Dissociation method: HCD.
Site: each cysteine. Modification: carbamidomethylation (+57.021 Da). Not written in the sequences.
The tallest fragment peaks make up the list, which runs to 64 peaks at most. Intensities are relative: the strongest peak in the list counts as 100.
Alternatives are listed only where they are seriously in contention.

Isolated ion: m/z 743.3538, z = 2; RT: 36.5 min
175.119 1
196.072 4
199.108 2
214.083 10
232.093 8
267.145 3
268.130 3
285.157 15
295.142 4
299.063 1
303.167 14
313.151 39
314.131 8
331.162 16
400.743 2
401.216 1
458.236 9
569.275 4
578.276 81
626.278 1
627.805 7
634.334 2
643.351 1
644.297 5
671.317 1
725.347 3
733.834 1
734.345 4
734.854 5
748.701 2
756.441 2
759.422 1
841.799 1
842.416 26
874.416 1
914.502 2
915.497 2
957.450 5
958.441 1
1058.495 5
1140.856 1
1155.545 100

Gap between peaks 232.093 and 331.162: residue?
The residue mass of valine (V) is 99.068, which matches the gap of 99.069.

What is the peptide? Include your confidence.
GSSVPTDPTWGPER, 0.99

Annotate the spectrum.
175.119 -> y1, 199.108 -> int. PT, 214.083 -> b3-H2O, 232.093 -> b3, 303.167 -> a4, 313.151 -> b4-H2O, 331.162 -> b4, 401.216 -> y3, 458.236 -> y4, 569.275 -> y10-H2O++, 578.276 -> y10++, 626.278 -> b7-H2O, 627.805 -> y11++, 644.297 -> b7, 671.317 -> y12++, 734.345 -> precursor-H2O++, 842.416 -> y7, 957.450 -> y8, 1058.495 -> y9, 1155.545 -> y10

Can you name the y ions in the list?
y1, y3, y4, y7, y8, y9, y10, y11 and y12.